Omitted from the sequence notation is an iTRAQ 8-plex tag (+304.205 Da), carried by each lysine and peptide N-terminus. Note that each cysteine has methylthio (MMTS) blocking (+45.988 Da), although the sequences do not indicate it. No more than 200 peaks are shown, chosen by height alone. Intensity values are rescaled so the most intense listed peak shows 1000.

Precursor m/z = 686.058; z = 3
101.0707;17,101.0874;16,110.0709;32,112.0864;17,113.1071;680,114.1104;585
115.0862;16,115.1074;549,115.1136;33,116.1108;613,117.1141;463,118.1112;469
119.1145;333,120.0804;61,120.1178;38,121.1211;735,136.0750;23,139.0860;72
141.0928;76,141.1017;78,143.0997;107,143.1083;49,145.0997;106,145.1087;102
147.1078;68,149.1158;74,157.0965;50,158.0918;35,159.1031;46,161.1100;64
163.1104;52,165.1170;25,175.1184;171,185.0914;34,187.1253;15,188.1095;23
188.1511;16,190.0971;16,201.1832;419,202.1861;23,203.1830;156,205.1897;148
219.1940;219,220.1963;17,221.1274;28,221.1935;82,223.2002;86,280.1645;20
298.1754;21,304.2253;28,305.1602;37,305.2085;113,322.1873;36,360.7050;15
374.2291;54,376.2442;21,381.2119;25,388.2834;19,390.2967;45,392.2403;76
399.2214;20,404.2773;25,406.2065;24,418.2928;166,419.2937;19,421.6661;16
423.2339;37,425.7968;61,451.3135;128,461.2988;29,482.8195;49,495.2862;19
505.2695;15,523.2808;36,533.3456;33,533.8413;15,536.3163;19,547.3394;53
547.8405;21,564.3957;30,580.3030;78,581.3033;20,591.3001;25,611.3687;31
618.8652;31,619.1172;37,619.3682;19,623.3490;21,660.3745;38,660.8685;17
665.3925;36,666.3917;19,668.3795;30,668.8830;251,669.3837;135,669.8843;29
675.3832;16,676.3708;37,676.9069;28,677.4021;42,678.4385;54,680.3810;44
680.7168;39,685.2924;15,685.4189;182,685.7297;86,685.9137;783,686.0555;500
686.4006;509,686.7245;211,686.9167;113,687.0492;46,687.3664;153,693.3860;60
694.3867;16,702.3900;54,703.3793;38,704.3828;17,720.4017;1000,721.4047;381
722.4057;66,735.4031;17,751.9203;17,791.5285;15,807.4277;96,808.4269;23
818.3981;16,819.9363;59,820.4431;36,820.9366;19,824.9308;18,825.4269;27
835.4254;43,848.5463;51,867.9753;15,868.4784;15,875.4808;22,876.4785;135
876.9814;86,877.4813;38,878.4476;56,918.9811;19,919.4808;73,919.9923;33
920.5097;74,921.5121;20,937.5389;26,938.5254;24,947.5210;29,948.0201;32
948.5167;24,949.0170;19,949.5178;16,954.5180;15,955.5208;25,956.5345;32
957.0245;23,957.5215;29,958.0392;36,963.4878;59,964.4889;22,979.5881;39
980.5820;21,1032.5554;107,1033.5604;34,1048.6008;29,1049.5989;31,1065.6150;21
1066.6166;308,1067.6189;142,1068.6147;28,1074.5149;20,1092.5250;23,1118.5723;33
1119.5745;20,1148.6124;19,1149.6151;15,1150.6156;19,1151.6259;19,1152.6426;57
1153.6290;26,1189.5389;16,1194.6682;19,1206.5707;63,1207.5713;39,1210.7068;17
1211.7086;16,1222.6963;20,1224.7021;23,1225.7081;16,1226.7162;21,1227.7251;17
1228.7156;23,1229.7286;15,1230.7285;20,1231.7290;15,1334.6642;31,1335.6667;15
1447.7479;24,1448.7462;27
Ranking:
1. IKNEQDPSLTFR (confidence 99%)
Elemental formula: C77[13C]14H150N24[15N]2O27
Monoisotopic mass: 2055.1574 Da
Matched intensity: 52%
Observed mass: 2055.152 Da
Order taken from the database: none
Annotated peaks: immonium Q 101.0707, immonium R-NH3 112.0864, tag reporter 113.1071, tag reporter 114.1104, tag reporter 115.1074, tag reporter 115.1136, tag reporter 116.1108, tag reporter 117.1141, tag reporter 118.1112, tag reporter 119.1145, tag reporter 120.1178, tag reporter 121.1211, y(1)-NH3 158.0918, y(1) 175.1184, int PSL-H2O 280.1645, int PSL 298.1754, y(2)-NH3 305.1602, cleaved tag 305.2085, y(2) 322.1873, y(6)²⁺ 360.7050, a(1) 390.2967, int PSLT 399.2214, y(3)-NH3 406.2065, b(1) 418.2928, b(1) 13C 419.2937, y(3) 423.2339, b(2)²⁺ 425.7968, b(3)²⁺ 482.8195, y(4) 536.3163, b(4)²⁺ 547.3394, b(4)²⁺ 13C 547.8405, b(5)²⁺ 611.3687, y(5) 623.3490, b(6)-NH3²⁺ 660.3745, b(6)²⁺ 668.8830, b(6)²⁺ 13C 669.3837, b(6)²⁺ 13C2 669.8843, precursor-NH3³⁺ 680.3810, precursor-NH3³⁺ 13C 680.7168, precursor³⁺ 686.0555, y(6)-H2O 702.3900, y(6)-NH3 703.3793, y(6)-NH3 13C 704.3828, y(6) 720.4017, y(6) 13C 721.4047, y(6) 13C2 722.4057, b(8)-H2O²⁺ 751.9203, y(7)-NH3 818.3981, y(11)²⁺ 819.9363, y(11)²⁺ 13C 820.4431, y(7) 835.4254, b(10)²⁺ 867.9753, b(10)²⁺ 13C 868.4784, y(8) 963.4878, y(8) 13C 964.4889, y(9)-H2O 1074.5149, y(9) 1092.5250, y(10)-NH3 1189.5389, y(10) 1206.5707, y(10) 13C 1207.5713
Likely co-fragmented peptide: SMGINLK (2+, m/z 685.91): y(1) 451.3135, b(2) 523.2808, y(2) 564.3957, b(3) 580.3030, y(3) 678.4385, b(4) 693.3860, y(4) 791.5285, b(5) 807.4277, y(5) 848.5463, b(6) 920.5097, y(6) 979.5881

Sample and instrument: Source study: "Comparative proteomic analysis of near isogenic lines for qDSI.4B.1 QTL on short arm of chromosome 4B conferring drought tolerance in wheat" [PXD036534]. Species: Triticum aestivum. Protein digestion was performed with trypsin. Acquired on Q Exactive HF.